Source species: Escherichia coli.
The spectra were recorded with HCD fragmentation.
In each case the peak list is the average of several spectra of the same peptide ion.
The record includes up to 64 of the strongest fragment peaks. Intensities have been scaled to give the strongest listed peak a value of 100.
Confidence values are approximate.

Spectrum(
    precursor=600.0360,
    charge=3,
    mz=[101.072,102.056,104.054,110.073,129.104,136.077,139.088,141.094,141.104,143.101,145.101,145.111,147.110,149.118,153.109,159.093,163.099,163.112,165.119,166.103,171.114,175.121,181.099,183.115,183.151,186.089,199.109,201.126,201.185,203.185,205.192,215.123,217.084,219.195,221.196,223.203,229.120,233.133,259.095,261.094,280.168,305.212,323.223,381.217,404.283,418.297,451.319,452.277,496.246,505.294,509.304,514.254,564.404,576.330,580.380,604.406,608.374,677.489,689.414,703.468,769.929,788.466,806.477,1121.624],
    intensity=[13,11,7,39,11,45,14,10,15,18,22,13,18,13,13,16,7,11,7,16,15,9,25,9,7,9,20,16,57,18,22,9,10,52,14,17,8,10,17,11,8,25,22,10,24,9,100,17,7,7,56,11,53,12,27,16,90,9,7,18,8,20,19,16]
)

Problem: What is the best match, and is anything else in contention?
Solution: [iTRAQ8plex]-FGVPTVTDIIK[iTRAQ8plex]
Match probability: 99%
Alternative assignments: -

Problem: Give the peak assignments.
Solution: {"451.319": "y1", "564.404": "y2", "677.489": "y3", "509.304": "b2", "608.374": "b3", "806.477": "b5", "1121.624": "b8", "788.466": "b5-H2O", "580.380": "a3", "514.254": "PTVTD internal", "305.212": "cleaved tag"}

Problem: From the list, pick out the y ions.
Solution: y1, y2 and y3.